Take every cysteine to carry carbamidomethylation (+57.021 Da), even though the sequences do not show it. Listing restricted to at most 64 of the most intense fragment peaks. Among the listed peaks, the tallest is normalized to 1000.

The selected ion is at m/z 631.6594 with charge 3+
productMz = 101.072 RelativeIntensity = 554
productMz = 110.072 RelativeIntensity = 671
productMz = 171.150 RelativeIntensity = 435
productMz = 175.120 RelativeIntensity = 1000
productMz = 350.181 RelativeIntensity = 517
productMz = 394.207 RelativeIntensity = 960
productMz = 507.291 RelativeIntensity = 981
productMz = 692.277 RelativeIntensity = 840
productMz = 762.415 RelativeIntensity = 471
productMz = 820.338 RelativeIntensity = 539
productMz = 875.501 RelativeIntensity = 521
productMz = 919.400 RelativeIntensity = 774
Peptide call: (+42.01)-ITHIPTGIVVQCQNDR
Probability: 0.80
Next best: none in contention
Neutral mass: 1891.956 Da
Marked peaks: {"175.120": "y1", "507.291": "b4", "394.207": "b3", "692.277": "y5", "919.400": "y7", "110.072": "imm. H", "101.072": "imm. Q", "820.338": "y6", "875.501": "b8", "762.415": "b7"}

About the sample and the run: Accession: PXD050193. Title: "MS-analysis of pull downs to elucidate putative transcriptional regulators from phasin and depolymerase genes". Origin (species): Cupriavidus necator H16. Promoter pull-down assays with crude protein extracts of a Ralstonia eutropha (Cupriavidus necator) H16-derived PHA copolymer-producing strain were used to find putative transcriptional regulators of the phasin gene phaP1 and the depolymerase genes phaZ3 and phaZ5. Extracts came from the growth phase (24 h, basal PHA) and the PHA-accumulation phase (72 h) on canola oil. Sample details: strain: Re2058/pCB113 (derived from H16); material: promoter pull-down eluate from crude protein extract; medium: mineral salts medium with canola oil and urea; treatment: promoter DNA pull-down. Protein digestion was performed with trypsin. Spectra were acquired on Q Exactive HF. Fragment peaks have been charge-reduced to 1+ wherever their charge could be determined.